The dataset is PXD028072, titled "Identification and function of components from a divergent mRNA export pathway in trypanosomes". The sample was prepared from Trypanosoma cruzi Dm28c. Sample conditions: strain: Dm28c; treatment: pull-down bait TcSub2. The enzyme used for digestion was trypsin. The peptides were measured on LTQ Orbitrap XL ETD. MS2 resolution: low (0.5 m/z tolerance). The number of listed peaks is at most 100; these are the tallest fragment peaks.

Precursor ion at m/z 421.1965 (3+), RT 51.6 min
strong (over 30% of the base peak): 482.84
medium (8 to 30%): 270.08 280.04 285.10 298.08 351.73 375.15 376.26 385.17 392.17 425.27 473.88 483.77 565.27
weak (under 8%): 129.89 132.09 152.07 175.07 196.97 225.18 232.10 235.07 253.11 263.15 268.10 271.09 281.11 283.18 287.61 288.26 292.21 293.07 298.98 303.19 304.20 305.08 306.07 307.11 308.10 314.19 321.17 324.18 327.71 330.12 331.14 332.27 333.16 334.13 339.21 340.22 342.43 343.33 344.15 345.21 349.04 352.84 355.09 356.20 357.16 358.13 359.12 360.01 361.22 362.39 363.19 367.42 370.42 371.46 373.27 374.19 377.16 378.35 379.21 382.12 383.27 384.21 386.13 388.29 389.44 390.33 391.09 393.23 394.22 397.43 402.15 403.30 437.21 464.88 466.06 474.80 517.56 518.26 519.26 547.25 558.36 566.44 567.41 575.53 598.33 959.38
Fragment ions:
- y7^2, 482.84
- y5^2, 351.73
- a2, 270.08
- y7-H2O^2, 473.88
- b2, 298.08
- b2-H2O, 280.04
- a3, 385.17
- y4, 565.27
- y6^2, 425.27
- y2-H2O, 285.10
- y2, 303.19
- b7, 959.38
Interpretation: (-17.03)-QWDFHFDRK (99%)
Precursor error: +0.1 ppm
Matched intensity: 39%
Bonds covered: 5 of 8
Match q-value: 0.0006
Protein match: U2 splicing auxiliary factor (TCDM_09941, V5D4H1)
Protein positions: 53-61
Protein's organism: Trypanosoma cruzi
Precursor neutral mass: 1260.568 Da